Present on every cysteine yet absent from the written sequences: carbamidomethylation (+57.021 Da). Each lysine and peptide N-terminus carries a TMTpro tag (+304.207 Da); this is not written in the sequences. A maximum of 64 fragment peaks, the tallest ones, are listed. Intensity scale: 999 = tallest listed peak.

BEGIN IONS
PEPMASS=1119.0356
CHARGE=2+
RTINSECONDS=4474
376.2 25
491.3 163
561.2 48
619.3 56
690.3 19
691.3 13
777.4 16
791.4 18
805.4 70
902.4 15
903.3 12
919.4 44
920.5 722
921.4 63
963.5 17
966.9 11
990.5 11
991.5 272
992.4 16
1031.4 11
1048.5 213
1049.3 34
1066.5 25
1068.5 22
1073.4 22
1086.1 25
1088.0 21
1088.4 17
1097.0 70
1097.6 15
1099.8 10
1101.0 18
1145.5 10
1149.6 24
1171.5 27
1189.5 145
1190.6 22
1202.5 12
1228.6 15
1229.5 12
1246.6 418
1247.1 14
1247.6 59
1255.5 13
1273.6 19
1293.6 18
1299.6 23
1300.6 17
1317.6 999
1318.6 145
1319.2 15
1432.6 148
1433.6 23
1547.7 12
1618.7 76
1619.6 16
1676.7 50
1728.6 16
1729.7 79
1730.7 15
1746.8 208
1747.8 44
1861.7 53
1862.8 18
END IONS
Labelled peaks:
561.2  y4
690.3  y5
791.4  y6
1048.5  y8
1149.6  y9
1246.6  y10
1317.6  y11
1432.6  y12
1618.7  y13
1746.8  y14
1861.7  y15
376.2  b1
491.3  b2
619.3  b3
805.4  b4
920.5  b5
991.5  b6
1189.5  b8
1547.7  b11
1676.7  b12
1228.6  y10-H2O
1299.6  y11-H2O
1729.7  y14-NH3
902.4  b5-H2O
1171.5  b8-H2O
921.4  b5 13C
992.4  b6 13C
1049.3  y8 13C
1190.6  b8 13C
1318.6  y11 13C
1433.6  y12 13C
1619.6  y13 13C
1730.7  y14-NH3 13C
1747.8  y14 13C
Possible identities: {"ADQWDAPTPCTEWTVR": 0.99}
Mods: only the fixed ones
Monoisotopic mass: 2236.0544 Da
Matched intensity: 88%
Cleavages seen: 11 of 15
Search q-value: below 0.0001
From protein: Mycothiol-dependent maleylpyruvate isomerase metal-binding domain-containing protein (KY5_6860, A0A291QJY3)
Order taken from the database: P9-C10, W13-R16

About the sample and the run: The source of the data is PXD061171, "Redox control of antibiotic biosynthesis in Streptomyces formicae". Sampled organism(s): Streptomyces formicae. Sample conditions: material: whole-cell biomass; medium: SFM agar; time: 5 days growth. Protease for the digest: trypsin. The fragmentation method was CID, and the measurements were made on Orbitrap Eclipse. Fragment tolerance: 0.5 m/z.